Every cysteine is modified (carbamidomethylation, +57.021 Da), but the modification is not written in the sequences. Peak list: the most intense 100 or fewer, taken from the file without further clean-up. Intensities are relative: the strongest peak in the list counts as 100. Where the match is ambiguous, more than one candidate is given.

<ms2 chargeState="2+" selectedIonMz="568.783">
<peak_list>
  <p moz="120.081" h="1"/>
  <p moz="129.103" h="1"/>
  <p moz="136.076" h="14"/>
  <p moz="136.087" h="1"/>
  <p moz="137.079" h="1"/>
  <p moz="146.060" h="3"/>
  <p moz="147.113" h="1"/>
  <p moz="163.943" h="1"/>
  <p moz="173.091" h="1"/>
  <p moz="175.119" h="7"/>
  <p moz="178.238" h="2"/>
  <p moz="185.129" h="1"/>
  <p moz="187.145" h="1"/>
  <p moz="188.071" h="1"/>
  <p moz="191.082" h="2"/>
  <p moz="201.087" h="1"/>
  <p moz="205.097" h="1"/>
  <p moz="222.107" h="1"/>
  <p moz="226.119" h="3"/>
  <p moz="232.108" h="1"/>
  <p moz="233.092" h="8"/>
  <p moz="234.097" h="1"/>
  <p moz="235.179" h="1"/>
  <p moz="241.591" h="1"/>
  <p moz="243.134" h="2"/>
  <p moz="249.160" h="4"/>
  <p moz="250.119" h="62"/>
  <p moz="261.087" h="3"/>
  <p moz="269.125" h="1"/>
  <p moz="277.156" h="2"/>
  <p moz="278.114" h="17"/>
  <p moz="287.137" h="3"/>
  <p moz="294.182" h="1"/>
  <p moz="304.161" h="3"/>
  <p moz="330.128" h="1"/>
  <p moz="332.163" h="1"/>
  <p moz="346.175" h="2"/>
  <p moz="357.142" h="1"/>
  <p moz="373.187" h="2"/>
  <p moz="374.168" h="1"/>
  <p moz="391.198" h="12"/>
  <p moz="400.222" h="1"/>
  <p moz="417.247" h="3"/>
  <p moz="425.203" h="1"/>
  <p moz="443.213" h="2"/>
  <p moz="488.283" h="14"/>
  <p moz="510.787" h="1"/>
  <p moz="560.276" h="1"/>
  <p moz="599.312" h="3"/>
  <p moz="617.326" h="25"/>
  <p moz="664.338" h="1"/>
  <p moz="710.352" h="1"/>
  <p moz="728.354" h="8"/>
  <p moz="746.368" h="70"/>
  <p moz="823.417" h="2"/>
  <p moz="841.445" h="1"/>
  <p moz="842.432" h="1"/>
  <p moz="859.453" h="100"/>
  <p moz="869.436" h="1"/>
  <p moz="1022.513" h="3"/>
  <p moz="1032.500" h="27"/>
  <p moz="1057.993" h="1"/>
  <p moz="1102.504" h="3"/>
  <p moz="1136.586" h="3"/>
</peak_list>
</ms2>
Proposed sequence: NYLEEALER (99%)
Mods: none | Bond coverage: 8 of 8 | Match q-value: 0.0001 | Neutral mass: 1135.551 Da | Order taken from the database: none
Assignments: imm Y 136.076, imm Y isotope 137.079, int EA-CO 173.091, y(1) 175.119, int AL 185.129, int EA 201.087, int LE 243.134, int YL-CO 249.160, a(2) 250.119, b(2)-NH3 261.087, int YL 277.156, b(2) 278.114, y(2)-NH3 287.137, y(2) 304.161, int EEA 330.128, b(3)-H2O 373.187, b(3)-NH3 374.168, b(3) 391.198, y(3)-NH3 400.222, y(3) 417.247, int LEEA 443.213, y(4) 488.283, precursor-NH3²⁺ 560.276, y(5)-H2O 599.312, y(5) 617.326, y(6)-H2O 728.354, y(6) 746.368, y(7)-H2O 841.445, y(7)-NH3 842.432, y(7) 859.453, y(8) 1022.513

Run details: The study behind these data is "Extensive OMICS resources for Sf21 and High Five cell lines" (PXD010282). The study's record names Spodoptera frugiperda and Trichoplusia ni. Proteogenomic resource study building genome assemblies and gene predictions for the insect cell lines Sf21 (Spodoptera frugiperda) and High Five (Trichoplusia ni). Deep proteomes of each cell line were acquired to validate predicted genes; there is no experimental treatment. Sample conditions: strain: High Five; material: cells; extract: tryptic peptides, high pH reversed-phase prefractionated; method: MaxQuant Andromeda peak list, HCD FTMS. Digestion of the proteins employed trypsin. Processing: isotope clusters collapsed and converted to charge 1; other peaks left as measured.